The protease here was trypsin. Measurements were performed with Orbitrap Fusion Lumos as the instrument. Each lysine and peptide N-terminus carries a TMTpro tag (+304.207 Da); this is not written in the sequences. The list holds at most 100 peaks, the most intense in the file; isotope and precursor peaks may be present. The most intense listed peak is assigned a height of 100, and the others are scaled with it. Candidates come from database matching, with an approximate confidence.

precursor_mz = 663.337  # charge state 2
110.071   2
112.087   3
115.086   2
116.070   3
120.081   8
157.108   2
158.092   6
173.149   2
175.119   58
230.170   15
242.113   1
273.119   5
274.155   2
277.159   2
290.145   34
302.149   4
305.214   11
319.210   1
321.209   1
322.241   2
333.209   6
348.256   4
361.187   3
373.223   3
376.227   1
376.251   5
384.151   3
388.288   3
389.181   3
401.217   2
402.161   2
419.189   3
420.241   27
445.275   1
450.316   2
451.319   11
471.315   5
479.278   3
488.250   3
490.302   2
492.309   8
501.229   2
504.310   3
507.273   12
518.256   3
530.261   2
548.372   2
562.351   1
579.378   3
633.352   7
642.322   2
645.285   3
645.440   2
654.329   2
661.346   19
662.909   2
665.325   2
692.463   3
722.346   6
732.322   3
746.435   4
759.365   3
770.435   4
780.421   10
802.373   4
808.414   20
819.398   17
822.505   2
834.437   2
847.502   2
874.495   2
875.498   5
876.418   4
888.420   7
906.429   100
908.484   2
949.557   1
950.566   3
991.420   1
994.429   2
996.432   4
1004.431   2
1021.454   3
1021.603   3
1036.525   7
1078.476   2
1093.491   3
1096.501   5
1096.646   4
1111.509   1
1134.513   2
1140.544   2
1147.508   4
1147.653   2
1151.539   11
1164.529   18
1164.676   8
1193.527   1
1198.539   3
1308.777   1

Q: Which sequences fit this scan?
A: DSPGFVEDR
Estimated confidence: confident

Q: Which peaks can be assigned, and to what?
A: 112.087 [immonium R-NH3], 120.081 [immonium F], 157.108 [y1-H2O], 158.092 [y1-NH3], 175.119 [y1], 242.113 [int. SPG], 273.119 [y2-NH3], 290.145 [y2], 302.149 [int. PGF], 305.214 [cleaved tag], 389.181 [int. SPGF], 401.217 [int. PGFV], 402.161 [y3-NH3], 419.189 [y3], 420.241 [b1], 479.278 [a2], 501.229 [y4-NH3], 507.273 [b2], 518.256 [y4], 530.261 [int. PGFVE], 633.352 [a4], 645.285 [int. PGFVED], 654.329 [parent-H2O(2+)], 661.346 [b4], 665.325 [y5], 722.346 [y6], 780.421 [a5], 802.373 [y7-NH3], 808.414 [b5], 819.398 [y7], 888.420 [y8-H2O], 906.429 [y8], 1036.525 [b7]

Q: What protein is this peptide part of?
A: Complex I assembly factor TIMMDC1, mitochondrial (Timmdc1, Q8BUY5), residues 31 to 39.

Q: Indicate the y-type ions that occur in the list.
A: y1, y2, y3, y4, y5, y6, y7 and y8.